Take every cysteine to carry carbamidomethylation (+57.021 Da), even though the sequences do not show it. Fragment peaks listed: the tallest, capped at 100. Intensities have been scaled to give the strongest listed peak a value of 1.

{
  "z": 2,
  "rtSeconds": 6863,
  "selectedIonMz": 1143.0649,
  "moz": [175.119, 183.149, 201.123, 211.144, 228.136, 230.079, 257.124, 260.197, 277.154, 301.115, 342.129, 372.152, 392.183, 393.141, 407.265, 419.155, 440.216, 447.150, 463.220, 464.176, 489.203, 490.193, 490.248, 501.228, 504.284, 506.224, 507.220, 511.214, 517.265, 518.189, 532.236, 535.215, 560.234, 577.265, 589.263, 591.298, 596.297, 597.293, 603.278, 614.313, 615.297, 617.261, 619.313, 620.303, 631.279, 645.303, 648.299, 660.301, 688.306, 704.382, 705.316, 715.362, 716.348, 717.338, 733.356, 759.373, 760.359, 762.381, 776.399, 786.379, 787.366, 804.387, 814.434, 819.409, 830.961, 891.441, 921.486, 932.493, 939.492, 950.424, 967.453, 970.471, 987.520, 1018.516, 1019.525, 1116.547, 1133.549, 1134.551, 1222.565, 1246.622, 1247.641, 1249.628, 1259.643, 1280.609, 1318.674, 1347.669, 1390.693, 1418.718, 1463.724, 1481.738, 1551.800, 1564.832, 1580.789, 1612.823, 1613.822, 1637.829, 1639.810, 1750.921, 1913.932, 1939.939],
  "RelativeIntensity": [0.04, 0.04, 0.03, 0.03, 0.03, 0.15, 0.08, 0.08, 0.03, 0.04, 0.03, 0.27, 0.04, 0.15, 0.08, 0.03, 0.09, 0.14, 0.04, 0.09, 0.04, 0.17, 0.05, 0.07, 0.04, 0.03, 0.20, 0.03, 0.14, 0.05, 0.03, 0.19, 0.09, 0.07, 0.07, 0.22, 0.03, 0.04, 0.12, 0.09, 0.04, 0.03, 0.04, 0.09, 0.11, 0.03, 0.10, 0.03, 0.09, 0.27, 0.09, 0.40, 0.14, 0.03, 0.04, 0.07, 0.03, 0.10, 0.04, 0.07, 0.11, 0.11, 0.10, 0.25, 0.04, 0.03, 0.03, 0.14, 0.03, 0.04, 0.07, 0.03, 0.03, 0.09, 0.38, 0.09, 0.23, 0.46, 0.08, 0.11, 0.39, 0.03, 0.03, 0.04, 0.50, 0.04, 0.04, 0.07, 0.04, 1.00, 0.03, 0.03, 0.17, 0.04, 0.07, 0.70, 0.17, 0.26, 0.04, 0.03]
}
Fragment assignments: 260.197: y2 +LK; 490.248: y4 +DD; 591.298: y5 +T; 704.382: y6 +L; 819.409: y7 +D; 932.493: y8 +L; 1019.525: y9 +S; 1134.551: y10 +D; 1247.641: y11 +L; 1318.674: y12 +A; 1481.738: y13 +Y; 1637.829: y15 +GV; 1750.921: y16 +L; 257.124: b3 +AAN; 372.152: b4 +D; 535.215: b5 +Y; 648.299: b6 +L; 705.316: b7 +G; 804.387: b8 +V; 967.453: b9 +Y; 1116.547: y10-H2O; 1463.724: y13-H2O; 518.189: b5-NH3; 631.279: b6-NH3; 786.379: b8-H2O; 787.366: b8-NH3; 950.424: b9-NH3; 507.220: a5; 620.303: a6; 776.399: a8; 201.123: int(SL); 230.079: int(ND); 277.154: int(YL); 301.115: int(AND); 392.183: int(DYL); 393.141: int(NDY); 463.220: int(YALD); 464.176: int(ANDY); 506.224: int(NDYL)
Leading candidate: AANDYLGVYALDSLDLTDDLK [firm, 99%]
Molecular formula: C101H157N23O37 | Monoisotopic mass: 2284.1111 Da | Explained intensity: 62% | Backbone bonds with an ion: 16 of 20 | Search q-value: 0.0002 | Neutral mass: 2284.115 Da | Residues the ladder does not order: A1-N3, L20-K21

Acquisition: Source species: Methylocystis hydrogenophila. Recorded for this sample: strain: SC2; material: cells. Proteolysis: trypsin. Instrument for these spectra: Q Exactive.